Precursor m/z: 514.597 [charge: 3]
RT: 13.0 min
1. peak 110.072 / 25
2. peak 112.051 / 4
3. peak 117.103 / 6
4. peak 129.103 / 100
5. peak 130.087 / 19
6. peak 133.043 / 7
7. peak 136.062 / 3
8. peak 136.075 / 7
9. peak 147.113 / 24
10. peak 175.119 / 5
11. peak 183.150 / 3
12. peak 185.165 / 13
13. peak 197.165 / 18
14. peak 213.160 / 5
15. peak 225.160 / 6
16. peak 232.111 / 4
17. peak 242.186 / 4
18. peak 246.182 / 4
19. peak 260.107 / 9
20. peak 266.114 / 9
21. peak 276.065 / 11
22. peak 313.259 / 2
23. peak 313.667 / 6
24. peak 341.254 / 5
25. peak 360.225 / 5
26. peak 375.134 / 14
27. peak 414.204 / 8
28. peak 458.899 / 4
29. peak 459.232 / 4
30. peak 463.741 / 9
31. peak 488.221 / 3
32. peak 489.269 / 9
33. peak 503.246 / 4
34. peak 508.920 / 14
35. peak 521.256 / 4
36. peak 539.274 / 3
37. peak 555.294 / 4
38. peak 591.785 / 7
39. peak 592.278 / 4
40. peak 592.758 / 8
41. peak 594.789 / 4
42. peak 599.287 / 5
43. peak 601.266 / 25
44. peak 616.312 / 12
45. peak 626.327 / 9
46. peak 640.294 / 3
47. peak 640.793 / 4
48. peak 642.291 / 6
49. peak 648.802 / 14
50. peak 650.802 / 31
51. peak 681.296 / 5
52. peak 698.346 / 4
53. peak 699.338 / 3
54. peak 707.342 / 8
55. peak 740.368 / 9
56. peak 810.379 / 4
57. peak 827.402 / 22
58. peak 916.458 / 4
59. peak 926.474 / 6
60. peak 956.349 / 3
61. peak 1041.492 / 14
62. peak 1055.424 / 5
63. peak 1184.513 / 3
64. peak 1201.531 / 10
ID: KIVC(cam)DVSNHENVK
P(correct): 0.99
Other contenders: none close
Molecular formula: C64H108N20O22S; Backbone bonds with an ion: 12 of 12; Protein: SDR family oxidoreductase (GPY51_13135, A0A6L9JPQ6); Location: 56-68; Species: Photorhabdus laumondii
Assigned peaks:
mz,ion
147.113,y1
246.182,y2
360.225,y3
489.269,y4
626.327,y5
313.667,y5^2+
740.368,y6
827.402,y7
414.204,y7^2+
926.474,y8
463.741,y8^2+
1041.492,y9
521.256,y9^2+
1201.531,y10
601.266,y10^2+
650.802,y11^2+
707.342,y12^2+
242.186,b2
341.254,b3
616.312,b5
916.458,b8
591.785,b10^2+
648.802,b11^2+
698.346,b12^2+
129.103,y1-18
130.087,y1-17
810.379,y7-17
1184.513,y10-17
592.758,y10-17^2+
642.291,y11-17^2+
225.160,b2-17
599.287,b5-17
640.294,b11-17^2+
313.259,a3
508.920,precursor-17^3+
185.165,internal-IV-28
213.160,internal-IV
232.111,internal-VC(cam)-28
260.107,internal-VC(cam)
276.065,internal-C(cam)D
375.134,internal-VC(cam)D
488.221,internal-IVC(cam)D
110.072,Imm-H
133.043,Imm-C(cam)
592.278,b10^2+ isotope
640.793,b11-17^2+ isotope

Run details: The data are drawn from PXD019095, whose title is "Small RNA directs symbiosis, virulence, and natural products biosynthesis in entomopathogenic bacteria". The sample was taken from Photorhabdus laumondii. For digestion, trypsin was used. The mass spectrometer was Q Exactive.